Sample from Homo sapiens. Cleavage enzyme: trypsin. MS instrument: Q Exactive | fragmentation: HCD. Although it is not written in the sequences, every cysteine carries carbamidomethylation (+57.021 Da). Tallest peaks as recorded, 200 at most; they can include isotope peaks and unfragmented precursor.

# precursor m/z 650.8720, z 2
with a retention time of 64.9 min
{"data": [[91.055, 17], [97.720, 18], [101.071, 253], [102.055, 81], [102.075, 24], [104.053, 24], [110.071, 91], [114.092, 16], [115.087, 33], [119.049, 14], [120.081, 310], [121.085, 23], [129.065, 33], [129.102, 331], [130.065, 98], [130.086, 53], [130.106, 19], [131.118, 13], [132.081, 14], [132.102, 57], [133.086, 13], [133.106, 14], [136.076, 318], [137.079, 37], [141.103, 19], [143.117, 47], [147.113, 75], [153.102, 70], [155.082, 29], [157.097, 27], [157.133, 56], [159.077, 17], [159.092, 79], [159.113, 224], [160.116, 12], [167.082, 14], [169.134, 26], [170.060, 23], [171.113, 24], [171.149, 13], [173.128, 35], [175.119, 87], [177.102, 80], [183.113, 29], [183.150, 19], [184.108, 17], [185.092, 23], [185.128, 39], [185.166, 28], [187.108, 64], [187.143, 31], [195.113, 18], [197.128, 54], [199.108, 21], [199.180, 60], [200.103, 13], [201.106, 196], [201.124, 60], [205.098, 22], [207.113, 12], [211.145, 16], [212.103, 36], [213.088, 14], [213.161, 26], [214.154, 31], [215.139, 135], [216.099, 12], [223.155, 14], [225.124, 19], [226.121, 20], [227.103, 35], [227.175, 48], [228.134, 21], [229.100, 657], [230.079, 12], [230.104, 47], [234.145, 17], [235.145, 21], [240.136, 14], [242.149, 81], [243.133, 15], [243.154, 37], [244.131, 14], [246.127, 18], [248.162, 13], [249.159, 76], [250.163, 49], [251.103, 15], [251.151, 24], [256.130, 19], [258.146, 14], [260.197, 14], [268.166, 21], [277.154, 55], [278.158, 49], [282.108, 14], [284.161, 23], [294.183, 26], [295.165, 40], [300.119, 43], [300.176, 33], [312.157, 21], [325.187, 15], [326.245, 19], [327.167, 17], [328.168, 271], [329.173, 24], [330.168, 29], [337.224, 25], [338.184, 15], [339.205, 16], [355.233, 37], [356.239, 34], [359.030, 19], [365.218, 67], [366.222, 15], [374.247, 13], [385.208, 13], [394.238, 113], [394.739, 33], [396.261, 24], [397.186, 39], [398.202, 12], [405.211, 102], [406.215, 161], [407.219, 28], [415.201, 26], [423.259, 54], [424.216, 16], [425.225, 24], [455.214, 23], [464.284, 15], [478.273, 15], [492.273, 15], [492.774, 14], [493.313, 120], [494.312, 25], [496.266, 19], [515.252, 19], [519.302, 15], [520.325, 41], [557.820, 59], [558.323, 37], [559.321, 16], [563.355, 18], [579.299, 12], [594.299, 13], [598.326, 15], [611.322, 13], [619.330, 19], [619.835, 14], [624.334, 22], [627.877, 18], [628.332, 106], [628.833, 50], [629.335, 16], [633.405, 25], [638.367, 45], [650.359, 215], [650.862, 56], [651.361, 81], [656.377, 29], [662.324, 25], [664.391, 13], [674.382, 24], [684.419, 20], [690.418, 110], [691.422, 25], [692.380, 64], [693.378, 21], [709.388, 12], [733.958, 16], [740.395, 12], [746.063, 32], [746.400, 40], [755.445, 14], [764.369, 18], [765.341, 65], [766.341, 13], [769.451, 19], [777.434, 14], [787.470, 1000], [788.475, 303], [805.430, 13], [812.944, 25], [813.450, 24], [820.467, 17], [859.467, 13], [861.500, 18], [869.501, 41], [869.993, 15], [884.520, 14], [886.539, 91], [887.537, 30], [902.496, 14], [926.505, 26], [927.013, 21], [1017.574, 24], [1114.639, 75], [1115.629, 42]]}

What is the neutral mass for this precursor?
Result 1299.729 Da; calc: (m/z − 1.00728) × 2.

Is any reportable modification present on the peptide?
None.

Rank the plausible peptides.
SVPMVPPGIKYL
Match confidence: near certain
Alternatives: none close

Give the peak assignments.
104.05 is M immonium; 114.09 is y1-H2O; 132.10 is y1; 133.11 is y1 M+1; 136.08 is Y immonium; 137.08 is Y immonium M+1; 159.11 is a2; 160.12 is a2 M+1; 187.11 is b2; 268.17 is int. PGI; 277.15 is y2-H2O; 284.16 is b3; 294.18 is int. VPP; 295.17 is y2; 328.17 is int. VPM; 329.17 is int. VPM M+1; 365.22 is int. PPGI; 366.22 is int. PPGI M+1; 394.24 is y7^2; 394.74 is y7^2 M+1; 396.26 is int. PGIK; 397.19 is b4-H2O; 415.20 is b4; 423.26 is y3; 425.23 is int. PMVP; 493.31 is int. PPGIK; 494.31 is int. PPGIK M+1; 557.82 is y10^2; 558.32 is y10^2 M+1; 559.32 is int. PGIKY; 579.30 is int. PMVPPG; 611.32 is b6; 656.38 is int. PPGIKY; 690.42 is y6; 691.42 is y6 M+1; 787.47 is y7; 788.48 is y7 M+1; 886.54 is y8; 887.54 is y8 M+1; 1017.57 is y9; 1114.64 is y10